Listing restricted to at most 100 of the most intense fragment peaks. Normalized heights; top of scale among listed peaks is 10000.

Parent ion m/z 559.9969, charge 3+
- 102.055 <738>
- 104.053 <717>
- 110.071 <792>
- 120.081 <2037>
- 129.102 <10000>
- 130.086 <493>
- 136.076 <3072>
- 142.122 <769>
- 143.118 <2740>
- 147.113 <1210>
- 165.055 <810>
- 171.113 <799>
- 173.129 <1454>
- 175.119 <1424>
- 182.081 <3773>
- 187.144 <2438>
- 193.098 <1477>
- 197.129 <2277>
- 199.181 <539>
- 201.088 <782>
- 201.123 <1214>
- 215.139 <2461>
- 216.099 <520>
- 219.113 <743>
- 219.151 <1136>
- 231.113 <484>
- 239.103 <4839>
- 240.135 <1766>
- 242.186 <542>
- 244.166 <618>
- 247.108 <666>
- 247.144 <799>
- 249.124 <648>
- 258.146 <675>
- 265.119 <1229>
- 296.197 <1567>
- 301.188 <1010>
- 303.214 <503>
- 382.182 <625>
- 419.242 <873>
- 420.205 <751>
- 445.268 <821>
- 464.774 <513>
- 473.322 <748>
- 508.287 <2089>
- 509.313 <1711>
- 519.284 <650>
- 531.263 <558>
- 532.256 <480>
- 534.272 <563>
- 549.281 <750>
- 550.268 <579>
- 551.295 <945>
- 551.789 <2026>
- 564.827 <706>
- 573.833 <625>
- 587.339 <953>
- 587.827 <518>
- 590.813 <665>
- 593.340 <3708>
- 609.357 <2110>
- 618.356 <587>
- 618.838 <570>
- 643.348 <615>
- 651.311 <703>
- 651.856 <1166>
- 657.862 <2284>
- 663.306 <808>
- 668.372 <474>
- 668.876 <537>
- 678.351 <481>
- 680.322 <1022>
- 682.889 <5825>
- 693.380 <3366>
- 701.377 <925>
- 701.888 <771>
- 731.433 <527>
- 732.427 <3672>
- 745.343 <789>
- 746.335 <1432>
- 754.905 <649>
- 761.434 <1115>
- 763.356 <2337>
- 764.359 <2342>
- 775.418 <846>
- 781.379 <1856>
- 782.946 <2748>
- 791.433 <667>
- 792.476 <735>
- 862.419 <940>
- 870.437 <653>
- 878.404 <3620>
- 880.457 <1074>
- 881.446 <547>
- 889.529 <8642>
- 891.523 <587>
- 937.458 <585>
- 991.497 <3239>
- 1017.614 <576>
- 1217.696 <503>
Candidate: ITVFAEKP(ox)GFVIGRK
Confidence in the match: 0.35
Lower-ranked matches: nothing close
Peak identities:
m/z 102.055: immonium E
m/z 120.081: immonium F
m/z 129.102: y1-H2O
m/z 130.086: y1-NH3
m/z 147.113: y1
m/z 187.144: a2
m/z 197.129: b2-H2O
m/z 215.139: b2
m/z 296.197: b3-H2O
m/z 303.214: y2
m/z 445.268: y8++
m/z 473.322: y4
m/z 509.313: y9++
m/z 564.827: y10-H2O++
m/z 573.833: y10++
m/z 609.357: y11++
m/z 643.348: b6-H2O
m/z 682.889: y12++
m/z 732.427: y13++
m/z 782.946: y14++
m/z 889.529: y8
m/z 1017.614: y9
m/z 1217.696: y11

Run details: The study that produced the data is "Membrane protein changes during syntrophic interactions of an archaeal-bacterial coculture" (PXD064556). Species in the dataset: Nitratidesulfovibrio vulgaris str. Hildenborough and Methanococcus maripaludis S2. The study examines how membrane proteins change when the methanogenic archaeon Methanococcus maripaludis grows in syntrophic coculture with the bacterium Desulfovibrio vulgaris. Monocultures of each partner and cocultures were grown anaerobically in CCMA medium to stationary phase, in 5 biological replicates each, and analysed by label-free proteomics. Experimental condition: treatment: monoculture; material: whole cells; medium: CCMA medium, anaerobic, 37 °C; time: stationary phase. Digestion enzyme: trypsin. These are HCD spectra acquired on Orbitrap Exploris 480.